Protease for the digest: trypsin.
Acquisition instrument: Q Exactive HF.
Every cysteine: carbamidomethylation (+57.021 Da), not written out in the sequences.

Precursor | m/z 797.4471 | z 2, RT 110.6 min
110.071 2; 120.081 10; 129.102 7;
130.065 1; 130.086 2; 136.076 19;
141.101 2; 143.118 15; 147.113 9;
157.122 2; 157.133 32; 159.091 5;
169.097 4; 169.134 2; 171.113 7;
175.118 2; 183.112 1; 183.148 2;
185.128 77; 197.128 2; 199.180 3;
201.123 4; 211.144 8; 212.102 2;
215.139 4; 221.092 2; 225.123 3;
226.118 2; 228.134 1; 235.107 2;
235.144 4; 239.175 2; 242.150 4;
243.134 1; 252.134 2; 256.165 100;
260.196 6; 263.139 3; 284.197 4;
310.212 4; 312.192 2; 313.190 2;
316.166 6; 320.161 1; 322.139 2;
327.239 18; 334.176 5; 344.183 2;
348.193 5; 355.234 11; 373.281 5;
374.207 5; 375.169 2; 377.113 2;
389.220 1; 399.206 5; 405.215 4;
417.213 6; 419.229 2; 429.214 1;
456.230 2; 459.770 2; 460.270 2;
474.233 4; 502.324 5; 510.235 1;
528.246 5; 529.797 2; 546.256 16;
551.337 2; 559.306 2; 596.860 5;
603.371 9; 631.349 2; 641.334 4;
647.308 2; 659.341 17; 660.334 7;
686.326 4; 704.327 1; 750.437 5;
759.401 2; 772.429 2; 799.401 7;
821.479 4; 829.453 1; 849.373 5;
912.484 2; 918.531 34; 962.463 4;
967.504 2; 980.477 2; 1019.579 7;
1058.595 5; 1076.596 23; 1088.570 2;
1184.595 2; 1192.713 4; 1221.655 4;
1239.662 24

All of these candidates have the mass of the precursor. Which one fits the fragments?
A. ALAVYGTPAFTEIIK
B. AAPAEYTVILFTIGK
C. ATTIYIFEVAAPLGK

The answer is A.

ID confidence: confident
Explained peaks: immonium F at 120.081, y1-H2O at 129.102, y1-NH3 at 130.086, immonium Y at 136.076, int PA-CO at 141.101, int AV-CO at 143.118, y1 at 147.113, a2 at 157.133, int PA at 169.097, int AV at 171.113, b2 at 185.128, int EI-CO at 215.139, int YG at 221.092, int EI-H2O at 225.123, int VY-CO at 235.144, int EI at 243.134, b3 at 256.165, y2 at 260.196, int VY at 263.139, int LAV at 284.197, int PAF at 316.166, int VYG at 320.161, int YGT at 322.139, a4 at 327.239, int AVY at 334.176, int TEI at 344.183, b4 at 355.234, y3 at 373.281, int TPAF at 417.213, y8²⁺ at 459.770, y8²⁺+i at 460.270, y4 at 502.324, y10-H2O²⁺ at 529.797, int PAFTE at 546.256, y5 at 603.371, int PAFTEI at 659.341, y6 at 750.437, y7 at 821.479, y8 at 918.531, y9 at 1019.579, y10-H2O at 1058.595, y10 at 1076.596, y11-H2O at 1221.655, y11 at 1239.662